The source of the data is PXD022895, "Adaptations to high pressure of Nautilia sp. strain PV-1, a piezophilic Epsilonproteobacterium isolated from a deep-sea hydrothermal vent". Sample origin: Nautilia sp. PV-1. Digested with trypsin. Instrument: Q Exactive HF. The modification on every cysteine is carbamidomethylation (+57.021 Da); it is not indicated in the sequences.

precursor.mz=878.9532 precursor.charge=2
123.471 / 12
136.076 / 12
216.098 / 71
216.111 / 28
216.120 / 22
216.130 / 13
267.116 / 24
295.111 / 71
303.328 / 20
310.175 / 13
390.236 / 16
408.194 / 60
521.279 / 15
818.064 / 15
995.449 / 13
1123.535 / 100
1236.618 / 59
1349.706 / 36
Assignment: YMILLGEVGGREEYK (90%)
PTMs: none; Chemical formula: C79H125N19O24S; Monoisotopic mass: 1755.8866 Da; Bonds covered: 5 of 14; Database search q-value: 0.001; Source protein: ATP-citrate synthase (ATP-citrate (Pro-S-)-lyase) (NAMH_0714, B9L917); Location: 225-239; Measured neutral mass: 1755.892 Da; Order taken from the database: Y1-M2, G6-E13, Y14-K15
Fragment matches: immonium Y = 136.076, a2 = 267.116, b2 = 295.111, y2 = 310.175, b3 = 408.194, b4 = 521.279, y10 = 1123.535, y11 = 1236.618, y12 = 1349.706